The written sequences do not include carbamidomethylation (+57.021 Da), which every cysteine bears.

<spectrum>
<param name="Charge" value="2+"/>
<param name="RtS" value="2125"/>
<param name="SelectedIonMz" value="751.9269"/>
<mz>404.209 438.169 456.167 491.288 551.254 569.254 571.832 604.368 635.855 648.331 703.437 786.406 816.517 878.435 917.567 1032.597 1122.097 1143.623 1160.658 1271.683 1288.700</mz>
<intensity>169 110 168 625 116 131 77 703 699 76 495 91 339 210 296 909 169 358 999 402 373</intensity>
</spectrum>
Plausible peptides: {"ITQQDTLVIGSLSK": "very high"}
Formula: C65H115N17O23
Intensity explained: 85%
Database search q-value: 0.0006
Fragment ions:
* 491.288 = y5
* 604.368 = y6
* 703.437 = y7
* 816.517 = y8
* 917.567 = y9
* 1032.597 = y10
* 1160.658 = y11
* 1288.700 = y12
* 1143.623 = y11-NH3
* 571.832 = y11-H2O++
* 1271.683 = y12-NH3
* 635.855 = y12-H2O++
* 569.254 = b5-NH3

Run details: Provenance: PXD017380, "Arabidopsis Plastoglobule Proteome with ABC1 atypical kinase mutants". The sample was sourced from Arabidopsis thaliana. Sample conditions: strain: Col-0; time: 2.5 weeks growth; medium: soil, 16 hour photoperiod. Protein digestion was performed with trypsin. Instrument = Q Exactive.